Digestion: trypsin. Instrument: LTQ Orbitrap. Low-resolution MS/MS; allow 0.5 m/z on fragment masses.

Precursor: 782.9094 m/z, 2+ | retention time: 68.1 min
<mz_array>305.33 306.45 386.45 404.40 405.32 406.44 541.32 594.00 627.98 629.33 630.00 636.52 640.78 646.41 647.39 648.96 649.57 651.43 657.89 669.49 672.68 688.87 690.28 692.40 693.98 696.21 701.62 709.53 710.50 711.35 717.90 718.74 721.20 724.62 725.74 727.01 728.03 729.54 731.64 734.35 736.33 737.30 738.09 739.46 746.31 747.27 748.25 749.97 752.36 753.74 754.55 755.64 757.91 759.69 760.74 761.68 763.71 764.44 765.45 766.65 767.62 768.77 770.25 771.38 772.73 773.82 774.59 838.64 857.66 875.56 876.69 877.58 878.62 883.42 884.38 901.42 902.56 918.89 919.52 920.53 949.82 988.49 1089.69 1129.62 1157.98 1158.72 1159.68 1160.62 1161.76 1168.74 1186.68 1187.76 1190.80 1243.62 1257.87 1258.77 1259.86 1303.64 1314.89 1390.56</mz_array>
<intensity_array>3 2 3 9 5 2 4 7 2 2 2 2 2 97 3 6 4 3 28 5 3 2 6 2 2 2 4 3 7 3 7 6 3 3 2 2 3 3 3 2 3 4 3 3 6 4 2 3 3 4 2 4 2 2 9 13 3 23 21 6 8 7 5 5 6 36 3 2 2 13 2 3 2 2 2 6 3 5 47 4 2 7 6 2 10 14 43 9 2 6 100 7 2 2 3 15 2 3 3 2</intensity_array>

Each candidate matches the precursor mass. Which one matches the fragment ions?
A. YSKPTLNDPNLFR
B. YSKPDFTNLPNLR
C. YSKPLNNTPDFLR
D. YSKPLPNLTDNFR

A, i.e. YSKPTLNDPNLFR.

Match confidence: confident
Annotated peaks:
m/z 646.41: y(5)
m/z 875.56: y(7)
m/z 1089.69: y(9)
m/z 1186.68: y(10)
m/z 657.89: y(11)++
m/z 919.52: b(8)
m/z 1243.62: b(11)
m/z 1168.74: y(10)-H2O
m/z 901.42: b(8)-H2O
m/z 773.82: precursor-H2O++
m/z 647.39: y(5) isotope
m/z 876.69: y(7) isotope
m/z 920.53: b(8) isotope
m/z 1187.76: y(10) isotope